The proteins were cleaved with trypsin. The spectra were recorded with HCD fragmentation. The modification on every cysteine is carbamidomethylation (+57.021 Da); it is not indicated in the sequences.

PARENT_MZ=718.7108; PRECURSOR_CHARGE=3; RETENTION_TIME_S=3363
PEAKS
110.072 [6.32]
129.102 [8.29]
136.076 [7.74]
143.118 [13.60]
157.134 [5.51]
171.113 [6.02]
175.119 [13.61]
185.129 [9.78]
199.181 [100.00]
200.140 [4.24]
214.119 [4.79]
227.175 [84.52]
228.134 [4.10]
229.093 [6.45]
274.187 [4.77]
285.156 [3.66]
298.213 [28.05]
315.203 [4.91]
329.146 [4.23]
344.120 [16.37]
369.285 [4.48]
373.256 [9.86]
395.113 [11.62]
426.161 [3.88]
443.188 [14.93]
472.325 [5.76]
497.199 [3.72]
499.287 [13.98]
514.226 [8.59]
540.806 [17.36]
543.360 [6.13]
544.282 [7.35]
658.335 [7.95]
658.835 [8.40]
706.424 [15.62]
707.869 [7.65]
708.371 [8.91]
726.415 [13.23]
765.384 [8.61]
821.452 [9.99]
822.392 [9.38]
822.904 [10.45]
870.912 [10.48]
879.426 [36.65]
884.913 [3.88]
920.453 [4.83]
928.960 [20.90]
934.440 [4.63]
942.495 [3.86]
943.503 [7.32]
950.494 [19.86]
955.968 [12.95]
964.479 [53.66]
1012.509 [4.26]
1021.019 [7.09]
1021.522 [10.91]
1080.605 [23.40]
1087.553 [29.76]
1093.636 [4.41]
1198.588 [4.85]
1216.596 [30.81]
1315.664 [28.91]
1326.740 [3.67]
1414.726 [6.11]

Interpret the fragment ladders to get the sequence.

The precursor sits at m/z 718.7108 with charge 3+, so the neutral mass is 2153.111 Da.

The y series is read from the C-terminus and starts from water plus a proton (19.018):
y1 175.119: +156.101 = R
y2 274.187: +99.068 = V
y3 373.256: +99.069 = V
y4 472.325: +99.069 = V
y5 543.360: +71.035 = A
y6 706.424: +163.064 = Y
y7 821.452: +115.028 = D
y8 950.494: +129.042 = E
y9 1087.553: +137.059 = H
y10 1216.596: +129.043 = E
y11 1315.664: +99.068 = V
y12 1414.726: +99.062 = V
Gap between the last y ion and the whole peptide (MH+): 739.39 = residues not identified by this step

The b-ion series, read from the N-terminus, with a start of 1.007 (one proton):
b2 227.175: +226.168 = a mass that would fit L/I + L/I
b3 298.213: +71.038 = A

Given the precursor mass, the b ion at 298.213 and the y ion at 1414.726 break bonds that are 442.19 apart: residues not identified by this step

That gives <gap 226.168>A<gap 442.19>VVEHEDYAVVVR; these steps do not settle the rest.

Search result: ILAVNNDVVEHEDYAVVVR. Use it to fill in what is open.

IL accounts for the 226.168 gap (calc. 226.168).
VNND accounts for the 442.19 gap (calc. 442.181).
Peptide mass: 2153.112 Da (calculated).

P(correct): 99%
Peak assignments:
mz,ion
110.07,imm. H
136.08,imm. Y
143.12,int AV-CO
157.13,int LA-CO
171.11,int AV
175.12,y1
185.13,int LA
199.18,a2
214.12,int VN
227.18,b2
229.09,int NN
274.19,y2
285.16,int AVN
298.21,b3
329.15,int NDV
344.12,int NND
373.26,y3
443.19,int VNND
472.33,y4
543.36,y5
544.28,y9++
658.34,y11++
658.84,y11++ M+1
706.42,y6
707.87,y12++
708.37,y12++ M+1
765.38,y13++
821.45,y7
870.91,y15-NH3++
879.43,y15++
920.45,y16-NH3++
928.96,y16++
950.49,y8
955.97,y17-NH3++
964.48,y17++
1012.51,y18-NH3++
1021.02,y18++
1021.52,y18++ M+1
1087.55,y9
1198.59,y10-H2O
1216.60,y10
1315.66,y11
1414.73,y12